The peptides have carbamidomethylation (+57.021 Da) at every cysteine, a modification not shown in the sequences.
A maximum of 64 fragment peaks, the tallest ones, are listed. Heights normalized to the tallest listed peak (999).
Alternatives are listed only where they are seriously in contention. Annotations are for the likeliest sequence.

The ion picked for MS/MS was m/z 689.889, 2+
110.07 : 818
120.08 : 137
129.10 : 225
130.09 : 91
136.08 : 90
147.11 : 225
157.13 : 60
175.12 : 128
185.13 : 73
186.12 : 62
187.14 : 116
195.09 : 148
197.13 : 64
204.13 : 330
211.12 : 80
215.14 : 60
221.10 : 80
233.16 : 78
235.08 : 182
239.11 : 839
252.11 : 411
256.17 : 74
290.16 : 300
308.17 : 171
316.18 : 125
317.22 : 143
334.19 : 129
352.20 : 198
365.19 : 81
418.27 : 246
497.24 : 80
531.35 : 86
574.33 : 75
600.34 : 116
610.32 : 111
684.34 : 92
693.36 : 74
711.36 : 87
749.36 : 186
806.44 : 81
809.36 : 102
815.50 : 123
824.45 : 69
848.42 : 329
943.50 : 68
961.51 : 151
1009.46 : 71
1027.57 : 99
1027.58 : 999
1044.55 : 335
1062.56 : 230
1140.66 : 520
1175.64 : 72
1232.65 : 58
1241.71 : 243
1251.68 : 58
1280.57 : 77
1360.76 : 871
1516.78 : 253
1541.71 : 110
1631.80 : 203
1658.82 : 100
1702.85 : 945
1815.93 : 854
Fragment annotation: 147.11 [y1] | 204.13 [y2] | 317.22 [y3] | 418.27 [y4] | 531.35 [y5] | 815.50 [y8] | 1027.58 [y10] | 1140.66 [y11] | 1241.71 [y12] | 239.11 [b2] | 352.20 [b3] | 749.36 [b7] | 848.42 [b8] | 961.51 [b9] | 1062.56 [b10] | 1175.64 [b11] | 129.10 [y1-H2O] | 130.09 [y1-NH3] | 186.12 [y2-H2O] | 221.10 [b2-H2O] | 334.19 [b3-H2O] | 943.50 [b9-H2O] | 1044.55 [b10-H2O] | 211.12 [a2] | 187.14 [internal TL-CO] | 197.13 [internal TL-H2O] | 215.14 [internal TL] | 497.24 [internal PDGQV] | 610.32 [internal PDGQVI] | 110.07 [imm. H]
Suggested sequence: HTLPDGQVITIGK, 99%
Explained intensity: 53%
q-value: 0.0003
Observed mass: 1377.763 Da
Order taken from the database: P4-D5, G6-Q7

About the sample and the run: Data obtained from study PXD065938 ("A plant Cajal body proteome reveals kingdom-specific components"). Sample from Nicotiana benthamiana. Sample conditions: material: leaf nuclear fractions and isolated Cajal bodies; extract: fluorescence-activated sorted nuclei and particles, crosslink reversed; method: label-free, Orbitrap Exploris 480, top20 HCD; pooled peak list. The protein sample was treated with trypsin for digestion. Fragment m/z values are singly charged equivalents where a charge could be assigned, and as recorded otherwise.